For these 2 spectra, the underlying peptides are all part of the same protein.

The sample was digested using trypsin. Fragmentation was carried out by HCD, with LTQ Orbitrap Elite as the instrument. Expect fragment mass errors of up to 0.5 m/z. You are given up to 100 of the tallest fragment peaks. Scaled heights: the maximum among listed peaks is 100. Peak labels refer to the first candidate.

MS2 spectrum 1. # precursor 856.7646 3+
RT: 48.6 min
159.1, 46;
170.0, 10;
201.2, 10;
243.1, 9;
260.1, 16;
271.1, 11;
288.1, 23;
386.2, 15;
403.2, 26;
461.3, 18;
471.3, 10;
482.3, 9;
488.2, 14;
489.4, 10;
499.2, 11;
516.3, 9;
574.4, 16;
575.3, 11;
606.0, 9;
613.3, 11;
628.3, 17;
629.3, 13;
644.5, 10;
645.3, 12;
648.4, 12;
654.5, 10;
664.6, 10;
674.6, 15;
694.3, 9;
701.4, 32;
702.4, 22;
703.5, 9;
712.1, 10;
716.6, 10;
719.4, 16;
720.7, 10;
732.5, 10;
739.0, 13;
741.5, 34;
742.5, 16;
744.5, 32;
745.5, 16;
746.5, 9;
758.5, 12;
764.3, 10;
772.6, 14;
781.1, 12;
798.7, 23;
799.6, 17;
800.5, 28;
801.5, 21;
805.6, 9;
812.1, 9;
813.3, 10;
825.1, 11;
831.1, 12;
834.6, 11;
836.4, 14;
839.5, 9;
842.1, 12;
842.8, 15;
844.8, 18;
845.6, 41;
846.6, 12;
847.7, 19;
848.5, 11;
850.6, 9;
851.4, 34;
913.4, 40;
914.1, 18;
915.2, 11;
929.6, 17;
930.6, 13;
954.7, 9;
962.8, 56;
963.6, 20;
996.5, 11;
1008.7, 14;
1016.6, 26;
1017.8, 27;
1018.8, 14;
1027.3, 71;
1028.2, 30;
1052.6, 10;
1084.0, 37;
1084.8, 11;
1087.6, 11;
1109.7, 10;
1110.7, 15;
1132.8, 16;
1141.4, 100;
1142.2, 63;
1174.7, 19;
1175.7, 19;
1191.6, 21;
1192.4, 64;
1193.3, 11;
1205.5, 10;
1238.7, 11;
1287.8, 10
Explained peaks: 159.1 is immonium W | 260.1 is y_2 or a_2 | 288.1 is b_2 | 403.2 is b_3 | 461.3 is y_4 | 516.3 is b_4 | 574.4 is y_5 | 645.3 is b_5 | 719.4 is y_13++ | 744.5 is y_7 | 745.5 is y_7 isotope | 781.1 is b_14++ | 798.7 is y_15++ | 845.6 is y_8 | 846.6 is y_8 isotope | 913.4 is y_17++ or b_16++ | 962.8 is y_18++ | 1008.7 is y_9 | 1027.3 is y_19++ | 1084.0 is y_20++ | 1109.7 is y_10 | 1141.4 is y_21++ | 1191.6 is y_22++ | 1238.7 is y_11
First choice: WTDIEVNDGTKAETYTGIISNIK
Confidence in the match: firm

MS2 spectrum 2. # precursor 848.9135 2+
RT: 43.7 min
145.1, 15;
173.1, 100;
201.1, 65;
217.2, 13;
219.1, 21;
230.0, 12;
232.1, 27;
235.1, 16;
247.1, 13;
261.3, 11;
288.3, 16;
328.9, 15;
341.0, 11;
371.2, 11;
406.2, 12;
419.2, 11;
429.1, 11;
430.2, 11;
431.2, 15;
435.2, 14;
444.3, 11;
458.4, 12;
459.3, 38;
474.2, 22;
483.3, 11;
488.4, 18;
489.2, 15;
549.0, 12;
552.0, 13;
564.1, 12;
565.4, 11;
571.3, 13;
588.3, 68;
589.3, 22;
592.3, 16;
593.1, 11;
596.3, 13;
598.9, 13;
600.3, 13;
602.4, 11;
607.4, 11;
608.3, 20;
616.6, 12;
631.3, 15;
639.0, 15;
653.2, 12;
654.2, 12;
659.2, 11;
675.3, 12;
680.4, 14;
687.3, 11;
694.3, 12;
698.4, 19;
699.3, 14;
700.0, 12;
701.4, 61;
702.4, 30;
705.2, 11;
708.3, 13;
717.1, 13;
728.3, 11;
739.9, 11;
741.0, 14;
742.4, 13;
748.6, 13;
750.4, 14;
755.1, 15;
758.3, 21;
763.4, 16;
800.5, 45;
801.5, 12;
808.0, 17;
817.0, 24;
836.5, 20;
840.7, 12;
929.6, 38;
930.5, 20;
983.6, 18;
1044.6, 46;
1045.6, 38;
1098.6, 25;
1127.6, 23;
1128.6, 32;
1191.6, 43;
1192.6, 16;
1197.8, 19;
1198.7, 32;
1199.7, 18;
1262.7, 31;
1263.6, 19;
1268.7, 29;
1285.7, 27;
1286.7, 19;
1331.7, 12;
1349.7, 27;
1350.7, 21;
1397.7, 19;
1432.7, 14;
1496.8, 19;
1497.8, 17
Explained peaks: 173.1 is a_2 | 201.1 is b_2 | 232.1 is y_2 | 435.2 is b_4 | 459.3 is y_4 | 488.4 is b_5-H2O | 571.3 is y_5-NH3 | 588.3 is y_5 | 589.3 is y_5 isotope | 701.4 is y_6 | 702.4 is y_6 isotope | 750.4 is b_7-H2O | 800.5 is y_7 | 801.5 is y_7 isotope | 929.6 is y_8 | 930.5 is y_8 isotope | 1044.6 is y_9 | 1045.6 is y_9 isotope | 1191.6 is y_10 | 1192.6 is y_10 isotope | 1262.7 is y_11 | 1263.6 is y_11 isotope | 1331.7 is y_12-H2O | 1349.7 is y_12 | 1350.7 is y_12 isotope | 1496.8 is y_13 | 1497.8 is y_13 isotope
First choice: TVFSAM(+15.99)DEVIENIGR
Confidence in the match: firm

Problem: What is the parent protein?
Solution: Methyl-accepting chemotaxis sensory transducer (Ccel_3226, B8I0W0, Ruminiclostridium cellulolyticum).

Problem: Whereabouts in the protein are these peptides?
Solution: WTDIEVNDGTKAETYTGIISNIK (203-225), TVFSAMDEVIENIGR (644-658).

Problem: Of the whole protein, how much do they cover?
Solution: 38 of 732 amino acid residues (5%).